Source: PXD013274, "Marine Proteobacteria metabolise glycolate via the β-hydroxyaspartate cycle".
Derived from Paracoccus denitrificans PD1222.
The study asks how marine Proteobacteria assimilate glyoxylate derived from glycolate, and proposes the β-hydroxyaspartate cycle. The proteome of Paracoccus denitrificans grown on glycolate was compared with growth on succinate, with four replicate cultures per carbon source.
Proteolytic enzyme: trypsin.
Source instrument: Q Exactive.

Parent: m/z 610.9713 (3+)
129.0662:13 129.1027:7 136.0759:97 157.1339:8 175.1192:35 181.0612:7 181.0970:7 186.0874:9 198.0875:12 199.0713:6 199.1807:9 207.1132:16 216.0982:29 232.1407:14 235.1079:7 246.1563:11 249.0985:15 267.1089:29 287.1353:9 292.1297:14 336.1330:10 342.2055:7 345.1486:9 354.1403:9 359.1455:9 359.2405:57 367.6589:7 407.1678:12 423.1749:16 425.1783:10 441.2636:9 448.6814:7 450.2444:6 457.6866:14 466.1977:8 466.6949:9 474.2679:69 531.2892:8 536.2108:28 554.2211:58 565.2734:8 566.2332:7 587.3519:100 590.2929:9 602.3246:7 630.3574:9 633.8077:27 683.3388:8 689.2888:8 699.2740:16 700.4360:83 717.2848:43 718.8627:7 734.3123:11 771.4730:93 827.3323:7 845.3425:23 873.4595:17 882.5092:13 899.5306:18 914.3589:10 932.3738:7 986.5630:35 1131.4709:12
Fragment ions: [(136.0759, "imm Y"), (175.1192, "y_1"), (198.0875, "internal QS-H2O"), (216.0982, "internal QS"), (246.1563, "y_2"), (249.0985, "b_2-H2O"), (267.1089, "b_2"), (287.1353, "internal SQA"), (292.1297, "internal YQ"), (336.1330, "b_3-H2O"), (342.2055, "y_6-NH3++"), (354.1403, "b_3"), (359.1455, "b_6++"), (359.2405, "y_3"), (407.1678, "b_4-H2O"), (423.1749, "b_7++"), (425.1783, "b_4"), (441.2636, "y_8-H2O++"), (457.6866, "b_8-H2O++"), (466.6949, "b_8++"), (474.2679, "y_4"), (536.2108, "b_5-H2O"), (554.2211, "b_5"), (566.2332, "b_10++"), (587.3519, "y_5"), (689.2888, "a_6"), (699.2740, "b_6-H2O"), (700.4360, "y_6"), (717.2848, "b_6"), (771.4730, "y_7"), (827.3323, "b_7-H2O"), (845.3425, "b_7"), (882.5092, "y_8-NH3"), (899.5306, "y_8"), (914.3589, "b_8-H2O"), (932.3738, "b_8"), (986.5630, "y_9"), (1131.4709, "b_10")]
Possible sequences:
1) EHSAEYQSQALIDLAR	almost certain, 99%
Mods: none | Molecular formula: C78H123N23O28 | Monoisotopic mass: 1829.8908 Da | Mass error: +0.7 ppm | From protein: 2-methylcitrate dehydratase (Pden_1348, A1B1Q8) | Measured neutral mass: 1829.892 Da | Stretches of unproven order: E1-H2